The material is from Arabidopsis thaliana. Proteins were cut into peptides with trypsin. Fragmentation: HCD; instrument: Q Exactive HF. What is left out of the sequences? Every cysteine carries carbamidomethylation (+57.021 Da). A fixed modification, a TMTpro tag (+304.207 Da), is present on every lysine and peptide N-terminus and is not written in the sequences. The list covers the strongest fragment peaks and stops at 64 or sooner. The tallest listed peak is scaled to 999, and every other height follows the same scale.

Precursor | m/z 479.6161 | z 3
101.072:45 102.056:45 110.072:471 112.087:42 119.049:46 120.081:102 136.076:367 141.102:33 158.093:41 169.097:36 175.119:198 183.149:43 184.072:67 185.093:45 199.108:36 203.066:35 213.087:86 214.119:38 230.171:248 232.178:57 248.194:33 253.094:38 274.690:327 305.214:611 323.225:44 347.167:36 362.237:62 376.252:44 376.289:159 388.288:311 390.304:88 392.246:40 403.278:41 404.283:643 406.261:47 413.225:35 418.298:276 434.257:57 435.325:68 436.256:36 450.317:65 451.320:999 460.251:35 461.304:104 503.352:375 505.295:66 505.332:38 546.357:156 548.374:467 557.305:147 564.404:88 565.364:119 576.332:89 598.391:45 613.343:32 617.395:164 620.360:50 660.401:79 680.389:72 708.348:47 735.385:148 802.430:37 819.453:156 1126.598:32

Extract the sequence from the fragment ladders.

A neutral mass of 1435.826 Da follows from the precursor at m/z 479.6161 with charge 3+.

y series, reading in from the C-terminus, initial value water plus a proton (19.018):
y1 451.320: +432.302 = K(+304.21)
y2 565.364: +114.044 = N
y3 680.389: +115.025 = D
MH+ minus the last y ion: 756.44 = a stretch of undetermined residues

b ions read from the N-terminal end; the starting point is a proton (1.007):
b1 418.298: +417.291 = L/I with the terminal +304.21
b2 546.357: +128.059 = Q
b3 660.401: +114.044 = N

Between the cleavages of b 660.401 and y 680.389, by the precursor mass: 97.05 = P

The peptide assignment is LQNPDNK, for which the calculated mass is 1435.828 Da. Caveat: nothing in these steps tells L from I.

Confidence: near certain
Assigned peaks:
mz,ion
101.072,imm Q
305.214,whole tag
390.304,a1
418.298,b1
451.320,y1
546.357,b2
565.364,y2
660.401,b3
680.389,y3